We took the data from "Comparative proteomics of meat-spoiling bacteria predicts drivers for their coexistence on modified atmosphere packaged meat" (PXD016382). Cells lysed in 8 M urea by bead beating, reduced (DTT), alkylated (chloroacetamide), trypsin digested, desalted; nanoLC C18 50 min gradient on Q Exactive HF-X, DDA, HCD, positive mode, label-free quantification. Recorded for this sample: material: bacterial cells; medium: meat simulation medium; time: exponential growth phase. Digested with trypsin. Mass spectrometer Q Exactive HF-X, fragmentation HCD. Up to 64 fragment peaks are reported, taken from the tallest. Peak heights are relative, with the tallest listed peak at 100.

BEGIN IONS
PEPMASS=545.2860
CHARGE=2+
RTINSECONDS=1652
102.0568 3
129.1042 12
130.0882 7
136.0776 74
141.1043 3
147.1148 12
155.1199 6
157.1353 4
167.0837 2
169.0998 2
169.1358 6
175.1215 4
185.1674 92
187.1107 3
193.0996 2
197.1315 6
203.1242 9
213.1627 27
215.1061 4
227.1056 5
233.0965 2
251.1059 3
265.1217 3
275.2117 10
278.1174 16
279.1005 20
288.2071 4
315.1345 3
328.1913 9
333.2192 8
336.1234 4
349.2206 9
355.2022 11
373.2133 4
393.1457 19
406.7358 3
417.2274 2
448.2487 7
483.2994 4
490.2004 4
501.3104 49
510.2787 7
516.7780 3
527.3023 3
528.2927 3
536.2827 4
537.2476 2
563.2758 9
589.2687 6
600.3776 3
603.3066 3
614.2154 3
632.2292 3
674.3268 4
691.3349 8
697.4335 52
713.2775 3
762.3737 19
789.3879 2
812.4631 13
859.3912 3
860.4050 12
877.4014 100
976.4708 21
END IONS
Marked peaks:
129.1042 → y(1)-18
130.0882 → y(1)-17
147.1148 → y(1)
169.0998 → int SV-18
185.1674 → a(2)
187.1107 → int SV
213.1627 → b(2)
215.1061 → int VD
315.1345 → int DAQ
328.1913 → b(3)
333.2192 → y(3)
448.2487 → y(4)
536.2827 → precursor-18(2+)
563.2758 → y(5)
691.3349 → y(6)
762.3737 → y(7)
859.3912 → y(8)-18
877.4014 → y(8)
976.4708 → y(9)
Candidate sequences:
  IVDAQDDSVK: 0.99
Modifications: none
Molecular formula: C45H76N12O19
Calculated mass: 1088.5350 Da
Precursor mass error: +20.6 ppm
Share of listed intensity explained: 46%
Cleavages seen: 8 of 9
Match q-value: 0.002
Neutral mass: 1088.557 Da
Order taken from the database: S8-V9
Further peaks fit a co-eluting peptide: GGYDPVPEKK, 2+, precursor 545.28. Ions: y(2) 275.2117, b(3) 278.1174, b(4) 393.1457, b(5) 490.2004, y(4) 501.3104, b(6) 589.2687, y(5) 600.3776, y(6) 697.4335, y(7) 812.4631